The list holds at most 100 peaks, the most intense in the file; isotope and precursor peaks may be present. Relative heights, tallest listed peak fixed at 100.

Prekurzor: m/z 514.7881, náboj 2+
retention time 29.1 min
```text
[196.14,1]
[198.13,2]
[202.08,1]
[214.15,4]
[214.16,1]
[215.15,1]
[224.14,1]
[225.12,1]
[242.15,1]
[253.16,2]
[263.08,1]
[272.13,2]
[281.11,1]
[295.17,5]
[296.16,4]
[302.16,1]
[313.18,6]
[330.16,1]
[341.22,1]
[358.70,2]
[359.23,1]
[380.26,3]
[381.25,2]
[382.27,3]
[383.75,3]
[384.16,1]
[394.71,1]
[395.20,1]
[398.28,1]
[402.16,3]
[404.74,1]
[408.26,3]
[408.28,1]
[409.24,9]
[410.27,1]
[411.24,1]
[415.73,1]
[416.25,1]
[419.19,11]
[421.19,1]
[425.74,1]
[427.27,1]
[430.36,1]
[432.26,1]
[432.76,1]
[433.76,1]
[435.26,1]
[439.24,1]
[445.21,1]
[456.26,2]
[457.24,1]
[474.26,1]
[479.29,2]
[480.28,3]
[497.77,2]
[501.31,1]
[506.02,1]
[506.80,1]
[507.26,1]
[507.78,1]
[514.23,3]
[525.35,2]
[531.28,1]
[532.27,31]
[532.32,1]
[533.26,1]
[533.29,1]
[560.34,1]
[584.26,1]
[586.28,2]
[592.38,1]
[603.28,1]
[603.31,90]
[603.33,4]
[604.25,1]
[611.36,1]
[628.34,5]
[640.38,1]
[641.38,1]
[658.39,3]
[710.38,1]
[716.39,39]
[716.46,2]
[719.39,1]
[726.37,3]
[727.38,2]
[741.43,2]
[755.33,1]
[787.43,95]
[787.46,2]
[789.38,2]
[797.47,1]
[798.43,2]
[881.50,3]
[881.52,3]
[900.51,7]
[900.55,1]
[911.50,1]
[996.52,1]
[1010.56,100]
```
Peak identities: [(419.19, "y3"), (532.27, "y4"), (603.31, "y5"), (302.16, "y5^2"), (716.39, "y6"), (358.70, "y6^2"), (787.43, "y7"), (900.51, "y8"), (242.15, "b2"), (313.18, "b3"), (383.75, "b7^2"), (881.52, "b8"), (402.16, "y3-NH3"), (586.28, "y5-NH3"), (295.17, "b3-H2O"), (296.16, "b3-NH3"), (408.26, "b4-H2O"), (409.24, "b4-NH3"), (479.29, "b5-H2O"), (480.28, "b5-NH3"), (592.38, "b6-H2O"), (432.26, "b8-H2O^2"), (456.26, "internal AIRD")]
Assignment: QIALAIRDE
Probability correct: 0.99
Modifications: none
Monoisotopic mass: 1027.5662 Da
Intensity explained: 60%
Source protein: 5-methyltetrahydropteroyltriglutamate--homocysteine methyltransferase (metE, Q9AAW1)
Species: Caulobacter vibrioides
Observed mass: 1027.562 Da
Specificity: one end was not made by the enzyme
Order not shown by the fragments: none

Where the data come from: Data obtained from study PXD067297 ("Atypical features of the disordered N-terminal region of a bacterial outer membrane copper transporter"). Derived from Caulobacter vibrioides NA1000. Experimental condition: strain: NA1000; medium: PYE. Peptides were produced with trypsin as the protease. The instrument in this experiment was timsTOF Pro.